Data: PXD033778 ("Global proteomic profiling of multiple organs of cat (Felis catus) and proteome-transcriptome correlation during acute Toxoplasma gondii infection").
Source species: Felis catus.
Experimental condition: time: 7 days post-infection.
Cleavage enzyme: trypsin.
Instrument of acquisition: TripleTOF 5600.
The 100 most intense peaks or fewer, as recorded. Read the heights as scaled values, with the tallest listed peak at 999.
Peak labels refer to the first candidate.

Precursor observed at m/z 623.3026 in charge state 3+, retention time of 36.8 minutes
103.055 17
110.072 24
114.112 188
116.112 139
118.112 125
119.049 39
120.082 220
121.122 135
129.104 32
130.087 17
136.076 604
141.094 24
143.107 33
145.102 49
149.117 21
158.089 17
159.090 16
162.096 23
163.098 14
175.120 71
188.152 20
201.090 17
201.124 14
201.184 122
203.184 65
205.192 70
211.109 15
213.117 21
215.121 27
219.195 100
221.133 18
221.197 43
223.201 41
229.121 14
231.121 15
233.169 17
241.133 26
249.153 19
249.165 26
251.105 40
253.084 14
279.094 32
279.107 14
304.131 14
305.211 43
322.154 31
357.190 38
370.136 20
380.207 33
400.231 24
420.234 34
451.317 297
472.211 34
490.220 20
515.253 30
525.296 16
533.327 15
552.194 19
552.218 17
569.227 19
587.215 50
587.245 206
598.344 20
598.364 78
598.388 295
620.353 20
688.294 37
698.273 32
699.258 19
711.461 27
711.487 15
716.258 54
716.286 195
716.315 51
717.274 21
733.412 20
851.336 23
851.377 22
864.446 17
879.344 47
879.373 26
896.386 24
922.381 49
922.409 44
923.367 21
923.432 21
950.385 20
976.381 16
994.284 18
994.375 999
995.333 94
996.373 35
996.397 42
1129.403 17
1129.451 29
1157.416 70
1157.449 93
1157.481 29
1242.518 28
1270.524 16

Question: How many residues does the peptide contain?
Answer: A total of 12 residues.

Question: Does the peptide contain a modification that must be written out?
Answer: Yes, specifically acetylation on the N-terminus and an iTRAQ 8-plex tag on K12.

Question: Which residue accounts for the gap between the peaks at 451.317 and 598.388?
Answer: The gap comes to 147.071. The residue that fits is phenylalanine (F), residue mass 147.068.

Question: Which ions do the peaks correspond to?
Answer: 994.375 b8 | 136.076 Imm-Y | 451.317 y1 | 598.388 y2 | 587.245 b5 | 716.286 b6 | 114.112 reporter ion | 116.112 reporter ion | 121.122 reporter ion | 118.112 reporter ion | 1157.449 b9 | 879.344 b7 | 305.211 tag ion | 357.190 b3 | 688.294 a6 | 472.211 b4 | 698.273 b6-H2O | 1129.451 a9 | 711.461 y3 | 569.227 b5-H2O | 699.258 b6-NH3 | 201.090 b2 | 1270.524 b10 | 976.381 b8-H2O

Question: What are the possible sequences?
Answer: (+42.01)-GTRDDEYDYLFK(+304.21)
Confidence in the match: firm
Competing matches: nothing close

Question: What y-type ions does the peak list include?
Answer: y1, y2 and y3.

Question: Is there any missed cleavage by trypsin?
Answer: Number missed: 1, directly after R3.